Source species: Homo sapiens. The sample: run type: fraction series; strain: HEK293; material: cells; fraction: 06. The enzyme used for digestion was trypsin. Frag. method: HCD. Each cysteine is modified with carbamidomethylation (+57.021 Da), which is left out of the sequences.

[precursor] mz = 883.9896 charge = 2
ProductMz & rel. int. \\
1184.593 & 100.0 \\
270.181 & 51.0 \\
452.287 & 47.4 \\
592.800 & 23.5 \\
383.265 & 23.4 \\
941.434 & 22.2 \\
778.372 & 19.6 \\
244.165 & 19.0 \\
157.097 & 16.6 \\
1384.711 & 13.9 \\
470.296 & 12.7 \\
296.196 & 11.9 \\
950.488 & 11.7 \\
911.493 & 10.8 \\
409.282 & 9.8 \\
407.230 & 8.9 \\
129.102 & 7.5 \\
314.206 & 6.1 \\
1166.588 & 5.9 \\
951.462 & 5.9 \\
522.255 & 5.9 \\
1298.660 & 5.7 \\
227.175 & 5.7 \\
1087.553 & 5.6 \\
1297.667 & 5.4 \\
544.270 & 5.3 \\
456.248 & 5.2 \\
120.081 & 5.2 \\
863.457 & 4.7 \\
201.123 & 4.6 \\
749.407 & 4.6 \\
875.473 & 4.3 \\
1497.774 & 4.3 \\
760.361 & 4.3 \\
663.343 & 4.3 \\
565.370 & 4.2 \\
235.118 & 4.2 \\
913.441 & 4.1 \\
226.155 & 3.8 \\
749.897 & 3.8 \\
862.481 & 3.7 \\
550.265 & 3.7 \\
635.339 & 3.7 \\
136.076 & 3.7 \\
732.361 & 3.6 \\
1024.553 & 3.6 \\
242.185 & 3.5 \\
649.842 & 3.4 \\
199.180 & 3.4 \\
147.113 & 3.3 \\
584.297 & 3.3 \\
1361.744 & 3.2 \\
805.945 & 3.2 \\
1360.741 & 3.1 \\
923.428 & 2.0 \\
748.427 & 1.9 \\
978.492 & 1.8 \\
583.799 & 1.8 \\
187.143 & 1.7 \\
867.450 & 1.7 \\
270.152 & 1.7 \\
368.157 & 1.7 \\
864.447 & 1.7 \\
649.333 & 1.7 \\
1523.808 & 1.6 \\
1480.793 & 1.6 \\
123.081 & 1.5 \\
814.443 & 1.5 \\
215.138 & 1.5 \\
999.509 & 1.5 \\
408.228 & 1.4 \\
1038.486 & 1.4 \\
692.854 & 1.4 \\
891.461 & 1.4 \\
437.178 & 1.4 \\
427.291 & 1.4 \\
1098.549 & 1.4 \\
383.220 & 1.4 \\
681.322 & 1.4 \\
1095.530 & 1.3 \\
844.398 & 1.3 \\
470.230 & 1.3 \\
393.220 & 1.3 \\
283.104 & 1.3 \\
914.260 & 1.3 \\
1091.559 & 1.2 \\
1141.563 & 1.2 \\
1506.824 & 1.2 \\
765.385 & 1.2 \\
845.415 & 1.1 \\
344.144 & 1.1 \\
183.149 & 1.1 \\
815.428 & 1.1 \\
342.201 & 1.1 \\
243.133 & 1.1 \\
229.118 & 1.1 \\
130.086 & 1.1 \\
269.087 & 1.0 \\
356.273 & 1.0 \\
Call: [Carbamyl]-LLLSIPHSDLLDYPK, almost certain
Modifications: carbamylation on the N-terminus
Formula: C82H131N19O24
Share of listed intensity explained: 76%
Backbone bonds with an ion: 14 of 14
Species: Homo sapiens
Marked peaks:
y10: 1184.593
b2: 270.181
b4-H2O: 452.287
y10++: 592.800
b3: 383.265
y2: 244.165
b1: 157.097
y12: 1384.711
b4: 470.296
internal-LLS-H2O: 296.196
y8: 950.488
y3: 407.230
a1: 129.102
internal-LLS: 314.206
y10-H2O: 1166.588
y4: 522.255
y11 iso1: 1298.660
internal-LL: 227.175
y9: 1087.553
y11: 1297.667
y9++: 544.270
y7: 863.457
internal-LS: 201.123
y13++: 749.407
precursor-NH3++: 875.473
y13: 1497.774
internal-PHSDLL: 663.343
b5-H2O: 565.370
internal-PH: 235.118
y2-H2O: 226.155
internal-PHSDL: 550.265
y5: 635.339
immonium Y: 136.076
a2: 242.185
internal-LL-CO: 199.180
y1: 147.113
y10-NH3++: 584.297
b12 iso1: 1361.744
y14++: 805.945
b12: 1360.741
y6: 748.427
y10-H2O++: 583.799
y11++: 649.333
b13: 1523.808
y13-NH3: 1480.793
y12++: 692.854
internal-PHSD: 437.178
internal-LLSI: 427.291
internal-DLL: 342.201
internal-DL: 229.118
y1-NH3: 130.086